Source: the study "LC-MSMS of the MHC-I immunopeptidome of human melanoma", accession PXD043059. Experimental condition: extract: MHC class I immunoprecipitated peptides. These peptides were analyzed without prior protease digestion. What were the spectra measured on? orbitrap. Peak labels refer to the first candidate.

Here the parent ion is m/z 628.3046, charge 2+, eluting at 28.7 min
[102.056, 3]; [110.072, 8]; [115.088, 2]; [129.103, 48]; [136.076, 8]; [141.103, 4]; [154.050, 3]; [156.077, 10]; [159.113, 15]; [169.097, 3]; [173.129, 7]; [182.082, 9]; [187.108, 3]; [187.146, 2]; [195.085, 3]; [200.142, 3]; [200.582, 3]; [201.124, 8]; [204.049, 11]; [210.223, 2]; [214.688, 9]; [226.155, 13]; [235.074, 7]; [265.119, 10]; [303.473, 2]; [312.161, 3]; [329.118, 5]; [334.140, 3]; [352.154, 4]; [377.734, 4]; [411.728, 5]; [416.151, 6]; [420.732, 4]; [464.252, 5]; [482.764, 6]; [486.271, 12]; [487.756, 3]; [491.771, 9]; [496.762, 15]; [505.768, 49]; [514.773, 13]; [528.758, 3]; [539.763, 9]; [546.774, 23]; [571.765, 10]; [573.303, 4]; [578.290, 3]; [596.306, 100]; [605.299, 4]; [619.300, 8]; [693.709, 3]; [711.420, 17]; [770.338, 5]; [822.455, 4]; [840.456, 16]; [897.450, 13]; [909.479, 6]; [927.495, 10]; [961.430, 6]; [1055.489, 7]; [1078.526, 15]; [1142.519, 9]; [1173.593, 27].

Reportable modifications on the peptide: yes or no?
Yes, it has oxidation on M9.

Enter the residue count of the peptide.
Length: 10 residues.

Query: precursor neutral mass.
First m/z − 1.00728, then × 2: 1254.595 Da.

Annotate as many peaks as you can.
{"y1+": 182.082, "y2+": 329.118, "y3+": 416.151, "y6+": 770.338, "y8+": 1055.489, "y9+": 1142.519, "y9++": 571.765, "b2+": 201.124, "b4+": 486.271, "b6+": 711.420, "b7+": 840.456, "b7++": 420.732, "b8+": 927.495, "b8++": 464.252, "y2-CH4SO+": 265.119, "y3-CH4SO+": 352.154, "y9-CH4SO+": 1078.526, "y9-CH4SO++": 539.763, "b3-H2O+": 312.161, "b7-H2O+": 822.455, "b7-H2O++": 411.728, "b8-H2O+": 909.479, "b9-H2O++": 528.758, "a2+": 173.129, "p-CH4SO++": 596.306, "p-H2O++": 619.300, "imm. E": 102.056, "imm. Y": 136.076}

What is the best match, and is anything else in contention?
ISERPKESM(+15.99)Y (0.99)

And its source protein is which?
Krueppel-like factor 10 (KLF10, Q13118), residues 19 to 28.

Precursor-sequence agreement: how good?
By calculation the m/z is 628.3030, which means an error of +2.6 ppm.